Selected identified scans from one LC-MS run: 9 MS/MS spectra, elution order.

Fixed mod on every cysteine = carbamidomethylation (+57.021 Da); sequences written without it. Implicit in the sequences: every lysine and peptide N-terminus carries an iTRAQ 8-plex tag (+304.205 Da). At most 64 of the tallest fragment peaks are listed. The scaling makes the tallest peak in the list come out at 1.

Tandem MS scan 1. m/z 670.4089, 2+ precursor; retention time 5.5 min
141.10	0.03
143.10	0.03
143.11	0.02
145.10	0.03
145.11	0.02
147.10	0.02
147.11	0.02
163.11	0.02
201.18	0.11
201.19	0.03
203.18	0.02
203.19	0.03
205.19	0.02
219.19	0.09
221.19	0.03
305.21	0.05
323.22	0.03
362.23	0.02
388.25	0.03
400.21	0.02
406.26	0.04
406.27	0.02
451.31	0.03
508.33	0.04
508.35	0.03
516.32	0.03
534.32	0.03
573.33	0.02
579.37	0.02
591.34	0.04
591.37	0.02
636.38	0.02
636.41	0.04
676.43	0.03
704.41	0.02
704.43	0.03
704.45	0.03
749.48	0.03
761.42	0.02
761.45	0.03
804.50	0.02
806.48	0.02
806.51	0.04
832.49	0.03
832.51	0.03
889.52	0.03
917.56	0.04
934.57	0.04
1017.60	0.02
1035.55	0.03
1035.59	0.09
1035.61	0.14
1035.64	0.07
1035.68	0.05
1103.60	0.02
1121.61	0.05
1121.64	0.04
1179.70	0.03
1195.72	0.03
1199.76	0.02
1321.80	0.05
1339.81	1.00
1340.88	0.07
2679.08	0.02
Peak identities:
ion	m/z
y1 +K	451.31
y2 +G	508.35
y3 +A	579.37
y5 +LG	749.48
y6 +G	806.51
y7 +Q	934.57
b1 +T	406.26
b2 +Q	534.32
b3 +G	591.34
b4 +L	704.43
b5 +G	761.45
b6 +A	832.49
b7 +G	889.52
b2-H2O	516.32
b3-H2O	573.33
a4	676.43
precursor	1339.81
Sequences that fit: {"TQGLGAGK": 0.90}
Theoretical neutral mass: 1338.8081 Da
Error: -3.6 ppm
Matched intensity: 46%
Bond coverage: 7 of 7

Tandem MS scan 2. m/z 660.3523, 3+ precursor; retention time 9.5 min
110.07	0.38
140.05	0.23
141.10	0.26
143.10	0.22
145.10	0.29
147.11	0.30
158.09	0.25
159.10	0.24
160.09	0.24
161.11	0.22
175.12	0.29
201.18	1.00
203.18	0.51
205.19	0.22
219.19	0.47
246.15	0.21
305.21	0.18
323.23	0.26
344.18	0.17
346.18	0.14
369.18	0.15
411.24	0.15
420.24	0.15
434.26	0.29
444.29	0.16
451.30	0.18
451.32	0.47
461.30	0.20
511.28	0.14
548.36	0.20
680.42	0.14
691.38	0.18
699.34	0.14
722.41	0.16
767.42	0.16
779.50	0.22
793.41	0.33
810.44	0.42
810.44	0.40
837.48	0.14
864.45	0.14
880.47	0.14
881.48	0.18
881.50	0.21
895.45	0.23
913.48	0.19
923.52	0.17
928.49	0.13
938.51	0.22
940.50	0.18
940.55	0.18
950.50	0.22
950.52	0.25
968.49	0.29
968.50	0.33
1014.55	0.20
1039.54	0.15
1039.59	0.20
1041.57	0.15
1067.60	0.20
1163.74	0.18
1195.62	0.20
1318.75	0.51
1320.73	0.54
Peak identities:
ion	m/z
y1 +K	451.32
b1 +R	461.30
b4 +FSD	810.44
b5 +A	881.48
b6 +S	968.50
b7 +V	1067.60
b8 +Q	1195.62
b10++ +SD	699.34
y5-NH3	895.45
b4-NH3	793.41
b5-NH3	864.45
b6-H2O	950.50
Sequences that fit: {"RFSDASVQSDMK": 0.99}
Theoretical neutral mass: 1978.0403 Da
Error: -2.7 ppm
Matched intensity: 19%
Bond coverage: 8 of 11
Organism: Arachis hypogaea

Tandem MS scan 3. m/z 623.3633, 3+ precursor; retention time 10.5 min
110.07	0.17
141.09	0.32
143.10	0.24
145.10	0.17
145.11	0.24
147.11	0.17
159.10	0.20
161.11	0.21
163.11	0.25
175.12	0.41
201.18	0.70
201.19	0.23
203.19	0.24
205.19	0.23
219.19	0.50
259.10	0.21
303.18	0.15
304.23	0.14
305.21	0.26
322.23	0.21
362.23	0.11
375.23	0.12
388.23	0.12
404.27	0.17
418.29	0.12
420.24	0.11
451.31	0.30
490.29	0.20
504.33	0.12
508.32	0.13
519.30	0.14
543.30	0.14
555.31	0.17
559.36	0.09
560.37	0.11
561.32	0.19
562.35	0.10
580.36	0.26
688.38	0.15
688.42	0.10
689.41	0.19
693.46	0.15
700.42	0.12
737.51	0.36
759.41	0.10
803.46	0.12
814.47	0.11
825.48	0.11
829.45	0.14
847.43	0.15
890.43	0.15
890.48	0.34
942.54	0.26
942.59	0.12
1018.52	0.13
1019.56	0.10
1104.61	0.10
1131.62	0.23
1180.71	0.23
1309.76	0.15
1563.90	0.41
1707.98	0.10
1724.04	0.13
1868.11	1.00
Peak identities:
ion	m/z
y1 +R	175.12
y3 +TV	375.23
y5 +LA	559.36
y9	1018.52
y10 +L	1131.62
b1 +K	737.51
b5	1180.71
b6 +E	1309.76
precursor	1868.11
Sequences that fit: {"KLQSDELATVR": 0.90}
Theoretical neutral mass: 1867.0988 Da
Error: -16.5 ppm
Matched intensity: 21%
Bond coverage: 6 of 10

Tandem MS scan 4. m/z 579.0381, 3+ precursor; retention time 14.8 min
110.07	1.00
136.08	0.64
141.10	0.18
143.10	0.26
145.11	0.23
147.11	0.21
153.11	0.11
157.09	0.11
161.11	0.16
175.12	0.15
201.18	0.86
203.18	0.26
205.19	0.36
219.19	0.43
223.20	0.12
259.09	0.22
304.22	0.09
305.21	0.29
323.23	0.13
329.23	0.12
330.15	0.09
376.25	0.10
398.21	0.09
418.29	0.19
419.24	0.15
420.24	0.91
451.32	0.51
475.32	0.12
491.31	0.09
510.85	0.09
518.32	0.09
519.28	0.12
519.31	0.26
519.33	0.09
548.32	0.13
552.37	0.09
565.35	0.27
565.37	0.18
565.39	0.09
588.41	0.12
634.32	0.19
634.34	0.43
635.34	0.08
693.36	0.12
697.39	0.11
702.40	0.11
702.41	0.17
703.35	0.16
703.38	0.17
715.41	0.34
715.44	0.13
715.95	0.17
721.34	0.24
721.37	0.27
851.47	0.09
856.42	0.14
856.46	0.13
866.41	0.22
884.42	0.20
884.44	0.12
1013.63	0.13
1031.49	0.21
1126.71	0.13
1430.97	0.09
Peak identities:
ion	m/z
y1 +R	175.12
y5	519.28
y7 +PV	715.41
b1 +L	418.29
b2 +G	475.32
b3 +L	588.41
b4++ +K	510.85
y7-H2O	697.39
y8-H2O++	565.35
tag ion	305.21
Sequences that fit: {"LGLKPVTGVSR": 0.90}
Theoretical neutral mass: 1734.0977 Da
Error: -3.0 ppm
Matched intensity: 13%
Bond coverage: 6 of 10

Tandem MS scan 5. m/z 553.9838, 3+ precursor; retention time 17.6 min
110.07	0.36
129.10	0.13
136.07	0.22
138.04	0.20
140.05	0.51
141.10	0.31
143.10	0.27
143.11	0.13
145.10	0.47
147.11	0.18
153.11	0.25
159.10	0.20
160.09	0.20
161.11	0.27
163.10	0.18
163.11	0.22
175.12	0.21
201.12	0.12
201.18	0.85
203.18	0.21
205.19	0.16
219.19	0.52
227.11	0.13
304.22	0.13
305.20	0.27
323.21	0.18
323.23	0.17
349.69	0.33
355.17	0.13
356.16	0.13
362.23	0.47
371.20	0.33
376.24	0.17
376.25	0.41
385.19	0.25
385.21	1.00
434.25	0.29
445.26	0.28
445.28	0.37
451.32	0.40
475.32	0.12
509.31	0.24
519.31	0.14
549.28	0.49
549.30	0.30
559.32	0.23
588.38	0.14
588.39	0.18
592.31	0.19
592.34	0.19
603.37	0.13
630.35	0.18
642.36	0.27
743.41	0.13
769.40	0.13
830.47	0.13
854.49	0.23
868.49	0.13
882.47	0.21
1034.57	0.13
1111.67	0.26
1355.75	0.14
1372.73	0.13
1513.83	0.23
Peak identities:
ion	m/z
y1 +R	175.12
y5	642.36
y9	1111.67
b1 +E	434.25
b2 +D	549.28
b9	1372.73
b10++ +I	743.41
precursor++	830.47
Sequences that fit: {"EDLLSRPEQIR": 0.90}
Theoretical neutral mass: 1658.9258 Da
Error: +2.2 ppm
Matched intensity: 12%
Bond coverage: 5 of 10
Organism: Arachis hypogaea

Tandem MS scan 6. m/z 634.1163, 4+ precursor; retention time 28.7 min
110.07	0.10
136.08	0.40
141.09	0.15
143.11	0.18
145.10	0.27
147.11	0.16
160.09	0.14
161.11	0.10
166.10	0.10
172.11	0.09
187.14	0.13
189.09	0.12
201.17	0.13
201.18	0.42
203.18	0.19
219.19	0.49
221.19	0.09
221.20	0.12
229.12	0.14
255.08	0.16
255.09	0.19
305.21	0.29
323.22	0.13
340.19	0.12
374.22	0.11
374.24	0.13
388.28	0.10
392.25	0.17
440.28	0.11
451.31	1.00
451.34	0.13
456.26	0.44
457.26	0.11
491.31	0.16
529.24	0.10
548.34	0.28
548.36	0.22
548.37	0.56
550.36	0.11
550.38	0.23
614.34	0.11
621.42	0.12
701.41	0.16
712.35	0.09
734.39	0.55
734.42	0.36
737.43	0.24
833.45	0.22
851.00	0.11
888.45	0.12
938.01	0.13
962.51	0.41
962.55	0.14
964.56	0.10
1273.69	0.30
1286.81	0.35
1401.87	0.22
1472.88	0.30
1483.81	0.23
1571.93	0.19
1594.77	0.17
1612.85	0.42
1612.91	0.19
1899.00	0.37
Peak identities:
ion	m/z
y1 +K	451.31
y2 +V	550.38
y3 +A	621.42
y9	1286.81
y11 +AD	1472.88
y12 +V	1571.93
y13++ +E	851.00
b1 +S	392.25
b2 +V	491.31
b3 +G	548.34
b5 +AD	734.39
b6 +V	833.45
b7 +E	962.51
tag ion	305.21
Sequences that fit: {"SVGADVEVADGERLPLAVK": 0.99}
Theoretical neutral mass: 2532.4373 Da
Error: -0.5 ppm
Matched intensity: 31%
Bond coverage: 11 of 18
Organism: Arachis hypogaea

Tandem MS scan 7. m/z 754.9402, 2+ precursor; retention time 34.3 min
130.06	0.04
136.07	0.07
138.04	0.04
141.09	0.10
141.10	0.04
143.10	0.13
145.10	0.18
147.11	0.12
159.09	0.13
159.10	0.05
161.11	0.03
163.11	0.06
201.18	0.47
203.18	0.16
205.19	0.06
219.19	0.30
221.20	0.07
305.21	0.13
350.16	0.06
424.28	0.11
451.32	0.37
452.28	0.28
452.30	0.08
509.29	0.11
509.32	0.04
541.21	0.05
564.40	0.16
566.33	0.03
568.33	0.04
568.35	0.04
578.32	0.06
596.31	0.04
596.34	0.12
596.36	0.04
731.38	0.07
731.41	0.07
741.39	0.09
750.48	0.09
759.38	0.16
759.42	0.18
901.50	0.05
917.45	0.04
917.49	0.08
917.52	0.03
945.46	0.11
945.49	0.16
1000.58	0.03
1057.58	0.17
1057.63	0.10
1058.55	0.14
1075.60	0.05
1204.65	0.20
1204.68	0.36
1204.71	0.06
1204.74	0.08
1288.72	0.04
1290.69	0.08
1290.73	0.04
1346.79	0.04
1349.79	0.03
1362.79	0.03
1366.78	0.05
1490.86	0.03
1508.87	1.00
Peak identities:
ion	m/z
y1 +K	451.32
y2 +I	564.40
y3 +W	750.48
y5 +SY	1000.58
y6 +G	1057.58
b1 +F	452.28
b3 +GS	596.34
b5 +YW	945.49
b6 +I	1058.55
b3-H2O	578.32
b4-H2O	741.39
a1	424.28
a3	568.35
a5	917.49
precursor	1508.87
Imm-Y	136.07
Imm-W	159.09
tag ion	305.21
Sequences that fit: {"FGSYWIK": 0.99}
Theoretical neutral mass: 1507.8649 Da
Error: +0.7 ppm
Matched intensity: 43%
Bond coverage: 6 of 6

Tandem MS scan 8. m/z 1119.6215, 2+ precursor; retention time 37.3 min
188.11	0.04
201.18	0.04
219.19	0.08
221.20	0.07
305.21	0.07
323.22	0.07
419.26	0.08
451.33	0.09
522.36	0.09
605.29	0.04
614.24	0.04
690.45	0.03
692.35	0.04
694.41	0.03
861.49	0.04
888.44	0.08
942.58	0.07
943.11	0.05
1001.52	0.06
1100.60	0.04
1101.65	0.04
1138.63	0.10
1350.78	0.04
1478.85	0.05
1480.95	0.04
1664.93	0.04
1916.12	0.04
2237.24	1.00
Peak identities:
ion	m/z
y2 +AK	522.36
y8	1138.63
y10 +LV	1350.78
b1 +N	419.26
b6	888.44
b7 +L	1001.52
b8 +V	1100.60
tag ion	305.21
Sequences that fit: {"NAGPEDLVATEAMLAK": 0.90}
Theoretical neutral mass: 2237.2187 Da
Error: +4.4 ppm
Matched intensity: 22%
Bond coverage: 5 of 15

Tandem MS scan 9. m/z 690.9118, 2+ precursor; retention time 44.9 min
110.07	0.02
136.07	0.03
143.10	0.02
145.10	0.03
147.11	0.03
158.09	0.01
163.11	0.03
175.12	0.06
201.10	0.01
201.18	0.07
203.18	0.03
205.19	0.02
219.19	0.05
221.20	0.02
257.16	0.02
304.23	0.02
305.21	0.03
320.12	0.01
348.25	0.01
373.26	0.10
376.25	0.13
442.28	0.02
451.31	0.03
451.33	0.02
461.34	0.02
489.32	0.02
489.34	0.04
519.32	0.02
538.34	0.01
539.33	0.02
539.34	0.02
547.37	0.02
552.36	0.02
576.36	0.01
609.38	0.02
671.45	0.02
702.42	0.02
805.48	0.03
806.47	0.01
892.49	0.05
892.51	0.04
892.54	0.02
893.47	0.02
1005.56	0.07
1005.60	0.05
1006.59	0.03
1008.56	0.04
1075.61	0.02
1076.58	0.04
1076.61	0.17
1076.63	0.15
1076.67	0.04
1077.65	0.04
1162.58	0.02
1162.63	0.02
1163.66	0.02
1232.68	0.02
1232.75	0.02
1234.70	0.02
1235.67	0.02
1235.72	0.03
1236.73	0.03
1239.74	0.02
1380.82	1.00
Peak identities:
ion	m/z
y1 +R	175.12
y3 +VV	373.26
y8	892.49
y9 +I	1005.56
b1 +A	376.25
b2 +I	489.34
b3 +S	576.36
b7	1008.56
y2-NH3	257.16
b4-H2O	671.45
a1	348.25
a2	461.34
precursor	1380.82
tag ion	305.21
Sequences that fit: {"AISLFGDVVR": 0.99}
Theoretical neutral mass: 1379.8080 Da
Error: +0.8 ppm
Matched intensity: 52%
Bond coverage: 5 of 9

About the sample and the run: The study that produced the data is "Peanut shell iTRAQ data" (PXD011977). Organism(s): Arachis hypogaea. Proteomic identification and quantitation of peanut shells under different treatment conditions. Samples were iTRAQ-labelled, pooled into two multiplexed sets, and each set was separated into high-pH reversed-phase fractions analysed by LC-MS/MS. Cleaved with trypsin. For these measurements the instrument was TripleTOF 5600.